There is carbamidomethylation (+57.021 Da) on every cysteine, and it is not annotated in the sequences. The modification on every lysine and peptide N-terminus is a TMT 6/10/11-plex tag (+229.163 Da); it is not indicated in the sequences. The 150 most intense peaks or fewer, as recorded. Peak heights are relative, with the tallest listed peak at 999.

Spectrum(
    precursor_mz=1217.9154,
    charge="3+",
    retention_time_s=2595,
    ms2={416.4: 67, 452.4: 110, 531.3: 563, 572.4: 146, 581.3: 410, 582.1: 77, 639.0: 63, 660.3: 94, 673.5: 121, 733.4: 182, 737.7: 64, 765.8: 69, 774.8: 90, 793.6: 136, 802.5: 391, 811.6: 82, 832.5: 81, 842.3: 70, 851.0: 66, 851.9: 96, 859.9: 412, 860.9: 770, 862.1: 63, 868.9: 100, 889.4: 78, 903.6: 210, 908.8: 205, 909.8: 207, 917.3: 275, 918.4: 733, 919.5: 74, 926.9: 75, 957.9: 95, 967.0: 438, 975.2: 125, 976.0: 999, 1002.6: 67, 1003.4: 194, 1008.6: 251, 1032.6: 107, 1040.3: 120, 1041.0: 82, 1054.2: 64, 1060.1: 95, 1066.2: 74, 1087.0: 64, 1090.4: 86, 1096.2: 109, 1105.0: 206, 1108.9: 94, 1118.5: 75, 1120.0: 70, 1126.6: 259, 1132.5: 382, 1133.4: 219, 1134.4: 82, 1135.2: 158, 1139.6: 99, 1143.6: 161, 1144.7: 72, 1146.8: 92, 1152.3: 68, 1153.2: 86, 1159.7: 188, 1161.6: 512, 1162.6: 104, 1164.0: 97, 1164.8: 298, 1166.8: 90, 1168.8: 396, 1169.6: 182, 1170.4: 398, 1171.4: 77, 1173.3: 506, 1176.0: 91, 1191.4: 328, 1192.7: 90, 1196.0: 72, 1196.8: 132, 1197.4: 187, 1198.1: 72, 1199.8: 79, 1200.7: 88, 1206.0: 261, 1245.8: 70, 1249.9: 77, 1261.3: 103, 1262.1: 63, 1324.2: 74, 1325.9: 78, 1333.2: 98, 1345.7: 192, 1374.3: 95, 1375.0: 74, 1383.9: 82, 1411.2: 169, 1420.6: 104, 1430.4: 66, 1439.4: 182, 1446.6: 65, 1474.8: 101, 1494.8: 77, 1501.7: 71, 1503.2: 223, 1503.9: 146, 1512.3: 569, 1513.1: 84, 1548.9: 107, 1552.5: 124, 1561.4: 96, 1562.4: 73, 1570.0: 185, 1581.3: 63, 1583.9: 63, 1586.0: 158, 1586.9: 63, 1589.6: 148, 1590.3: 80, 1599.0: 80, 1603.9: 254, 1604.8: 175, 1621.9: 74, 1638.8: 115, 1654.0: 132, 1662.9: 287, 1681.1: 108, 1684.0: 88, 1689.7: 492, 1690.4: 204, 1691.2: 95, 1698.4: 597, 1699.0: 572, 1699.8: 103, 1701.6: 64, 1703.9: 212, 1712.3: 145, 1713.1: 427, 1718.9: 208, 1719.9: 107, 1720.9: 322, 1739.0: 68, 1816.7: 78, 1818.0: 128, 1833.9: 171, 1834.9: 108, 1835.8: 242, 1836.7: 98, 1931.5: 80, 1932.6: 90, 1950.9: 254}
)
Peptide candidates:
  WDEQTSNTKGDDDEES[Phospho]DEEAVKK - almost certain, 99%
PTMs: phosphorylation on S16; Molecular formula: C139[13C]16H244N33[15N]4O61P; Bond coverage: 18 of 22; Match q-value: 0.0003; Protein: U4/U6 small nuclear ribonucleoprotein Prp3 (PRPF3, O43395); Species: Homo sapiens
Identified fragments:
* 416.4 = b(1)
* 452.4 = y(4)²⁺
* 531.3 = b(2)
* 581.3 = y(6)²⁺
* 660.3 = b(3)
* 733.4 = y(2)
* 802.5 = y(10)-H3PO4²⁺
* 832.5 = y(3)
* 859.9 = y(11)-H3PO4²⁺
* 860.9 = b(11)²⁺
* 889.4 = b(5)
* 903.6 = y(4)
* 908.8 = y(11)²⁺
* 918.4 = b(12)²⁺
* 976.0 = b(13)²⁺
* 1003.4 = y(14)-H3PO4²⁺
* 1032.6 = y(5)
* 1040.3 = b(14)²⁺
* 1090.4 = b(7)
* 1096.2 = b(15)-H2O²⁺
* 1105.0 = b(15)²⁺
* 1139.6 = b(16)-H3PO4²⁺
* 1143.6 = y(6)-H2O
* 1144.7 = y(6)-H2O iso1
* 1161.6 = y(6)
* 1162.6 = y(6) iso1
* 1191.4 = b(8)
* 1325.9 = b(19)-H3PO4²⁺
* 1333.2 = y(18)-H3PO4²⁺
* 1345.7 = y(8)-H3PO4
* 1375.0 = b(19)²⁺
* 1383.9 = y(19)-H3PO4²⁺
* 1474.8 = y(9)-H3PO4
* 1512.3 = y(21)-H3PO4²⁺
* 1548.9 = b(9)
* 1561.4 = y(21)²⁺
* 1589.6 = b(22)-H3PO4²⁺
* 1603.9 = y(10)-H3PO4
* 1604.8 = y(10)-H3PO4 iso1
* 1638.8 = b(22)²⁺
* 1701.6 = y(10)
* 1720.9 = b(11)
* 1816.7 = y(11)
* 1835.8 = b(12)
* 1836.7 = b(12) iso1
* 1950.9 = b(13)

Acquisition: Sample origin: Homo sapiens. The sample: strain: HEK293T; material: cells; extract: phosphopeptide enrichment (Fe-NTA); fraction: 5. Digestion: trypsin. MS instrument: Orbitrap Fusion Lumos | fragmentation: CID. Fragment m/z values are accurate only to about 0.5.